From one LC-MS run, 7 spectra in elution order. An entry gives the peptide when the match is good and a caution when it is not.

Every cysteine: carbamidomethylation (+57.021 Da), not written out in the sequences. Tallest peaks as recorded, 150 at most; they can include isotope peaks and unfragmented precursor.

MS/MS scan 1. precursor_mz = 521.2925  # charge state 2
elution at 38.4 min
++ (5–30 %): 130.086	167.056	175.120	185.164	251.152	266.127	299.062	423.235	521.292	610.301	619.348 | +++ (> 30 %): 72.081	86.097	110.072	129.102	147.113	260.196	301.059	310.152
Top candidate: ATHLMIDLK [0.99]
Monoisotopic mass: 1040.5689 Da
Cleavages seen: 4 of 8
Order not shown by the fragments: A1-H3, M5-D7
Peak assignments: 260.196 y2, 86.097 immonium L/I, 147.113 y1, 129.102 y1-H2O, 110.072 immonium H, 310.152 b3, 521.292 prec 2+, 130.086 y1-NH3, 423.235 b4, 619.348 y5, 251.152 internal HL

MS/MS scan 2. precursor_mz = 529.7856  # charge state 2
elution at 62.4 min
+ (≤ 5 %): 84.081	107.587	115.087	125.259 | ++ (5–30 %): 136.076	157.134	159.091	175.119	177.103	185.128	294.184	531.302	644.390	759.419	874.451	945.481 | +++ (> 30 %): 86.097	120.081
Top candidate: IADDIVAWR [0.99]
Monoisotopic mass: 1057.5556 Da
Cleavages seen: 5 of 8
Order not shown by the fragments: I5-W8
Peak assignments: 86.097 immonium L/I, 874.451 y7, 157.134 a2, 185.128 b2, 945.481 y8, 175.119 y1, 644.390 y5, 759.419 y6, 159.091 immonium W

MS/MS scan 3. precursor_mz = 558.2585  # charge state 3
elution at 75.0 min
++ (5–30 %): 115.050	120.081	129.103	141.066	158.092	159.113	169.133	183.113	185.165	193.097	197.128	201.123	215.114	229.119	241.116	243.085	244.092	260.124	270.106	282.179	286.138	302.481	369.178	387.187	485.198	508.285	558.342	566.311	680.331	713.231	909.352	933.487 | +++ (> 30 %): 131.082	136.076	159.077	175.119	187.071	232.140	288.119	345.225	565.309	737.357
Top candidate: unidentified

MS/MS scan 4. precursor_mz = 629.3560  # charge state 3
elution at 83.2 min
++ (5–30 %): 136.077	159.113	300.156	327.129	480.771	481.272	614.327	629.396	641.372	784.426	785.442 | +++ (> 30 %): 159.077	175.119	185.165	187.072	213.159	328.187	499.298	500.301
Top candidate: VLDAISVLDYRPNLAAR [0.90]
Monoisotopic mass: 1885.0421 Da
Cleavages seen: 6 of 16
Protein match: LacI family transcriptional regulator (NMQ05_12630, A0ACD4B3M6)
Location: 45-61
Order not shown by the fragments: V1-L2, A4-D9, Y10-R11, P12-L14
Peak assignments: 185.165 a2, 175.119 y1, 187.072 internal DA, 213.159 b2, 159.077 internal DA-CO, 328.187 b3, 300.156 internal LDA, 641.372 y6, 785.442 b14 2+, 480.771 y8 2+, 481.272 y8 2+ M+1, 136.077 immonium Y

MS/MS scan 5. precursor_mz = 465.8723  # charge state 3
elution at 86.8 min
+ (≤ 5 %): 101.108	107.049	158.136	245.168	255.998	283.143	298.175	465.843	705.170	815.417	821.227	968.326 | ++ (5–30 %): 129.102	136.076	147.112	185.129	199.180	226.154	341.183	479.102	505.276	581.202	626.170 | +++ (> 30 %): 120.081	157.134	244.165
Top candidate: unidentified

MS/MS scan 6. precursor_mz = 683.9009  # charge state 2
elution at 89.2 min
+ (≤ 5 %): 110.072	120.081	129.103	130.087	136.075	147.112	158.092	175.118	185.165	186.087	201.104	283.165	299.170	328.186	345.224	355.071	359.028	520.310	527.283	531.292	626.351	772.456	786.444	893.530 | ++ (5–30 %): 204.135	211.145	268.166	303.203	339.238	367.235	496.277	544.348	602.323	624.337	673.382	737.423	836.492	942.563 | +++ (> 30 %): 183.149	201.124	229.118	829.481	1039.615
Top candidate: DLVPLGVEGAIVGK [0.99]
Monoisotopic mass: 1365.7868 Da
Cleavages seen: 10 of 13
Order not shown by the fragments: D1-L2, G9-I11
Peak assignments: 229.118 b2, 201.124 a2, 1039.615 y11, 183.149 internal PL-CO, 829.481 y9, 211.145 internal PL, 673.382 y7, 942.563 y10, 204.135 y2, 544.348 y6, 303.203 y3, 268.166 internal PLG, 367.235 internal VPLG, 496.277 internal PLGVE, 328.186 b3, 520.310 y11 2+, 772.456 y8, 130.087 y1-NH3, 147.112 y1, 129.103 y1-H2O

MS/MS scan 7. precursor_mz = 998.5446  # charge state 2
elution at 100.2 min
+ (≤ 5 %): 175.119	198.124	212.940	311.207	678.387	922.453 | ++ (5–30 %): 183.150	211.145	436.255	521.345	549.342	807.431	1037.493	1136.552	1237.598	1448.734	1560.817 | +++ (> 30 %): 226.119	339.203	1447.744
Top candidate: no peptide assigned

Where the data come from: Sample from Microbacterium sp. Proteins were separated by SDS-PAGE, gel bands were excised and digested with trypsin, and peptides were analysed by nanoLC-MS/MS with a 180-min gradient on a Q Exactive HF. Sample details: strain: HG3. The digest was prepared with trypsin. Note that the instrument was Q Exactive HF.